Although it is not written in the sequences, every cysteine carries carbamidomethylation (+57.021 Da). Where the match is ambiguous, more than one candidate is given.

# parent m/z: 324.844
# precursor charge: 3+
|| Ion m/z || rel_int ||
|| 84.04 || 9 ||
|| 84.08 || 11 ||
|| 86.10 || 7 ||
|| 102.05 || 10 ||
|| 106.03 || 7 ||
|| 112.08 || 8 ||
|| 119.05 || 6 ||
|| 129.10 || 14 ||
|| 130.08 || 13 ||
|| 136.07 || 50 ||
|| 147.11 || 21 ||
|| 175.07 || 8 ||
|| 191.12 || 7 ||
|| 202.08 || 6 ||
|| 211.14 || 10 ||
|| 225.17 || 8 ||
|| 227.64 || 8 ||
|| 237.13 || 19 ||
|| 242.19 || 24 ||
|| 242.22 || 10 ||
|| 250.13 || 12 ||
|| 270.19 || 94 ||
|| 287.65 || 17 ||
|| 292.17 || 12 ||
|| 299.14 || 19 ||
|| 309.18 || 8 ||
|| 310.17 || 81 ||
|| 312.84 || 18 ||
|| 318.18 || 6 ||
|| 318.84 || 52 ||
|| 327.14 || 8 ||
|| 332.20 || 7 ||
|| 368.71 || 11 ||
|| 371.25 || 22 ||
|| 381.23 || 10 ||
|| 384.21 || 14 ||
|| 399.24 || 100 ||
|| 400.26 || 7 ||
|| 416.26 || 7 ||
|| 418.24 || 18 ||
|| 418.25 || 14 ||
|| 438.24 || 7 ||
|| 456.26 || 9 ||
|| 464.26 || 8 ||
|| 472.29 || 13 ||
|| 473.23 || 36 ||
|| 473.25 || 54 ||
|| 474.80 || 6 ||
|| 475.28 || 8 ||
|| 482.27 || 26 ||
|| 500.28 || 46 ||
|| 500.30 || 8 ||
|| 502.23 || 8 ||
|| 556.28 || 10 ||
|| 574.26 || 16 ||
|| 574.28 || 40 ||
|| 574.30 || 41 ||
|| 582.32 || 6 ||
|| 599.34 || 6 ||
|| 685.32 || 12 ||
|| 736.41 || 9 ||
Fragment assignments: {"y1": 147.11, "y2": 310.17, "y3": 473.23, "y3++": 237.13, "y4": 574.28, "y4++": 287.65, "b2": 270.19, "b3": 399.24, "b4": 500.28, "y1-H2O": 129.10, "y1-NH3": 130.08, "y4-H2O": 556.28, "y5-H2O": 685.32, "b3-H2O": 381.23, "b4-H2O": 482.27, "a2": 242.19, "precursor-H2O+++": 318.84, "imm. E-H2O": 84.04, "imm. K-NH3": 84.08, "imm. L/I": 86.10, "imm. E": 102.05, "imm. Y": 136.07}
Potential peptides:
  RLETYYK (prob. 0.85)
Chemical formula: C45H69N11O13
Theoretical neutral mass: 971.5076 Da
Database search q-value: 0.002
Protein match: Adenylate kinase isoenzyme 1 (AK1, P00568)
Location: 149-155
Precursor neutral mass: 971.510 Da
Order taken from the database: R1-L2

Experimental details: The sample was sourced from Homo sapiens. Tryptic digest of 4 µg cell lysate injected directly on a 2 m, 100 µm i.d. monolithic silica C18 capillary column; 8 h gradient at 500 nL/min; TripleTOF 5600; UniProt search, 1% FDR. Proteolysis was carried out with trypsin. The instrument in this experiment was TripleTOF 5600.